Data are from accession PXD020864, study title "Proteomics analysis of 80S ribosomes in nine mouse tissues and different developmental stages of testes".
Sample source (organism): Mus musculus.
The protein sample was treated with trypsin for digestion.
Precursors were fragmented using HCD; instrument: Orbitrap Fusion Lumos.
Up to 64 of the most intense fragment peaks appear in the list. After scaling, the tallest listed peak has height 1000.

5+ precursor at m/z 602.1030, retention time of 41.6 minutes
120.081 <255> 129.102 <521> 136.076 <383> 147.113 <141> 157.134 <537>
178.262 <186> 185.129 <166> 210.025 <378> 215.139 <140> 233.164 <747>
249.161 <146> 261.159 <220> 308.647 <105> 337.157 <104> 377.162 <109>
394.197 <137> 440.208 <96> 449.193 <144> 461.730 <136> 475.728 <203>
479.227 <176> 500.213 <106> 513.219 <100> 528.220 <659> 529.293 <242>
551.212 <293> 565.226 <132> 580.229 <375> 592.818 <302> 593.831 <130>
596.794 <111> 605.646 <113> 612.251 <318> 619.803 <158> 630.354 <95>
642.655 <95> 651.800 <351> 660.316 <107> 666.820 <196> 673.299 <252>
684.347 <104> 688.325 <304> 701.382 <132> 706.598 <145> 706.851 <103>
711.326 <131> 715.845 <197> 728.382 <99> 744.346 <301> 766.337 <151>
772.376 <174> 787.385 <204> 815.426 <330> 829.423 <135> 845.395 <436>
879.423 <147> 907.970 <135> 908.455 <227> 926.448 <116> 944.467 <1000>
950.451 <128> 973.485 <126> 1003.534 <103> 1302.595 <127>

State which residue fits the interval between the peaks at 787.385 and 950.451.
They sit 163.066 apart, and that matches tyrosine (Y) (residue mass 163.063).

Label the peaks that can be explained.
{"129.102": "y1-H2O", "136.076": "Y immonium", "147.113": "y1", "157.134": "a2", "185.129": "b2", "215.139": "int(TL)", "308.647": "y5(2+)", "337.157": "y6(2+)", "394.197": "b7(2+)", "475.728": "b8(2+)", "479.227": "y4", "596.794": "b10(2+)", "605.646": "y17(3+)", "619.803": "y12-CH4SO(2+)", "651.800": "y12(2+)", "666.820": "b12-H2O(2+)", "673.299": "y6", "688.325": "b6", "706.851": "y13-H2O(2+)", "715.845": "y13(2+)", "744.346": "y7", "787.385": "b7", "845.395": "y8", "907.970": "y17(2+)", "926.448": "y9-H2O", "944.467": "y9", "950.451": "b8", "1302.595": "y12"}

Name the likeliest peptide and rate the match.
ALNDHHVYLEGTLLKPNM(ox)VTAGHAC(cam)TK [near certain]

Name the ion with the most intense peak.
The signal at m/z 944.467 is annotated y9: the last 9 residues (VTAGHACTK), charge 1+.

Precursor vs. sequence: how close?
Compared with the calculated m/z (602.1043), the error amounts to -2.2 ppm.